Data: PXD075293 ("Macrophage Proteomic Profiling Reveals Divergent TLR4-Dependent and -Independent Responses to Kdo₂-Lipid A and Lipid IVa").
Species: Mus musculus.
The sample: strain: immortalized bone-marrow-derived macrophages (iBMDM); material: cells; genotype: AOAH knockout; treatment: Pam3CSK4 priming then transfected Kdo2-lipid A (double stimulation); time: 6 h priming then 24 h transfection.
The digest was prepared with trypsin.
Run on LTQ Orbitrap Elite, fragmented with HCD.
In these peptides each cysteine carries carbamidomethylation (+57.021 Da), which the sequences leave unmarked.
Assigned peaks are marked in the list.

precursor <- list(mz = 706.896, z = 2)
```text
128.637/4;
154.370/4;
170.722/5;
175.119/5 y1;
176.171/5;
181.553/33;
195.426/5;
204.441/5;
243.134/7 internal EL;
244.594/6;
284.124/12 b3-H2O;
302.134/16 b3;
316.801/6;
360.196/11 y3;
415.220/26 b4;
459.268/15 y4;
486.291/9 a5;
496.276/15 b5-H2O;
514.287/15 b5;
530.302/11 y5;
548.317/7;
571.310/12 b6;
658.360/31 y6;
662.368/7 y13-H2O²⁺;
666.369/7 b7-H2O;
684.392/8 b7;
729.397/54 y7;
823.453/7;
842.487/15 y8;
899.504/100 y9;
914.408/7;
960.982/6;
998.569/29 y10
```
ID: ATELVGLAQAVNAR, probability 0.99
PTMs: none | Molecular formula: C60H105N19O20 | Cleavages seen: 10 of 13 | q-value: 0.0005 | From protein: Ubiquitin-like modifier-activating enzyme 1 (Uba1, Q02053) | Location: 355-368 | Organism: Mus musculus | Neutral mass: 1411.777 Da | Cleavage: one end was not made by the enzyme | Residues the ladder does not order: A1-E3, N12-A13